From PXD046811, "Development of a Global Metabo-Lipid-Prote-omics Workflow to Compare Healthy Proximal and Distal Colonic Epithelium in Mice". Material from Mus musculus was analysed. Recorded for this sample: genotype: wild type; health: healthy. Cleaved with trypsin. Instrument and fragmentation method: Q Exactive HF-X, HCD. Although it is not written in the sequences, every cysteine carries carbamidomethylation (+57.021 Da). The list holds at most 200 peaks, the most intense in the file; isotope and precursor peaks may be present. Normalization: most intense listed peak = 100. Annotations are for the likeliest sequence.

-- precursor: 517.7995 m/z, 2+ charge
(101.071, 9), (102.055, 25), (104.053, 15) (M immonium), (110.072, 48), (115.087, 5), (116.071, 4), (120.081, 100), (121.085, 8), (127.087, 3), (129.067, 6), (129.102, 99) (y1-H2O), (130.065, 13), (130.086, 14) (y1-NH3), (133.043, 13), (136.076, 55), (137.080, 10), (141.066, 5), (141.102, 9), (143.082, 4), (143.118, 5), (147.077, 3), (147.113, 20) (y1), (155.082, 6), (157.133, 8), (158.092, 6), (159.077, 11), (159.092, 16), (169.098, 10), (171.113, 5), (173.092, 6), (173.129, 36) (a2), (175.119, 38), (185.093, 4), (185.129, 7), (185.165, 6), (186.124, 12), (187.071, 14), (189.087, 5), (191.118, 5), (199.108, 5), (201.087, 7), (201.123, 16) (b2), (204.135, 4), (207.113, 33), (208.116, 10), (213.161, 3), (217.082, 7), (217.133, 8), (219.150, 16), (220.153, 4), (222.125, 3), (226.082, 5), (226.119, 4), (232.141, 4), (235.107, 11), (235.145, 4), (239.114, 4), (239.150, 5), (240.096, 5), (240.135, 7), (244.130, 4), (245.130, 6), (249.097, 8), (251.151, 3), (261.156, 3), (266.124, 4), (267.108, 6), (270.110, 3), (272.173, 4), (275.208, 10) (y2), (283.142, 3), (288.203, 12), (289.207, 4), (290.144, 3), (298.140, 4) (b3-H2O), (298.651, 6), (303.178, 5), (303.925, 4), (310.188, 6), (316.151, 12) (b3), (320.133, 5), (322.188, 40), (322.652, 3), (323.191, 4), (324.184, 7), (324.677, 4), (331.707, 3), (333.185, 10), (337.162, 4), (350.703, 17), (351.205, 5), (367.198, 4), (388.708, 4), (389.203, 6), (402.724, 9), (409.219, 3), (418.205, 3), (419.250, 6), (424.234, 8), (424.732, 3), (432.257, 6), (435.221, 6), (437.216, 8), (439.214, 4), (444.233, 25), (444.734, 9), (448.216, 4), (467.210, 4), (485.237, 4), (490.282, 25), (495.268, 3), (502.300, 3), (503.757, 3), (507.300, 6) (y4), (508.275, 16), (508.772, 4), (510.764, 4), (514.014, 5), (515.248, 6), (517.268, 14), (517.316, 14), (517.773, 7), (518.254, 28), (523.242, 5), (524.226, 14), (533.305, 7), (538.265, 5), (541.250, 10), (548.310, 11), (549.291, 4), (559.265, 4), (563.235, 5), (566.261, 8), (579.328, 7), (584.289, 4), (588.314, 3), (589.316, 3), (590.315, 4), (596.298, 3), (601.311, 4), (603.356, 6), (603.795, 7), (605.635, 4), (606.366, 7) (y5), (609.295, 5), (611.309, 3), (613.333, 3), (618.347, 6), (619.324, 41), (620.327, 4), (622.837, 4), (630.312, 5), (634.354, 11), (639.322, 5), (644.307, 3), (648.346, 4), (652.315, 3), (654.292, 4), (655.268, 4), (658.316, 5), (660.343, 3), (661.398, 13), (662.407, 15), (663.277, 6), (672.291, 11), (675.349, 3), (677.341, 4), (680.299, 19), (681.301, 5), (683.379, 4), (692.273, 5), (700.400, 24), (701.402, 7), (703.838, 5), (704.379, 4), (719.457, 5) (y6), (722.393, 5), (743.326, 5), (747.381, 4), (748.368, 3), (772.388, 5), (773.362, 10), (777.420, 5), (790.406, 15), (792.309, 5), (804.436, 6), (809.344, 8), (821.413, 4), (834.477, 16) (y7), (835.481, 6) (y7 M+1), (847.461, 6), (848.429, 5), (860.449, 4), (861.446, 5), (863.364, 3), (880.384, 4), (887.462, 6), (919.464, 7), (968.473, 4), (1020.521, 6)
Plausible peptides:
- SLDLVTMKK | 90%
Modifications: none
Molecular formula: C45H83N11O14S
Theoretical neutral mass: 1033.5842 Da
Error: +0.3 ppm
Matched intensity: 15%
Bond coverage: 6 of 8
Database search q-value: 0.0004
Residues the ladder does not order: S1-L2, T6-M7
Likely also present: QHAFGMAENEDFR (3+, m/z 517.89): 175.119 y1, 266.124 b2, 322.188 y2, 337.162 b3, 437.216 y3, 541.250 b5, 566.261 y4, 672.291 b6, 680.299 y5, 743.326 b7, 809.344 y6, 880.384 y7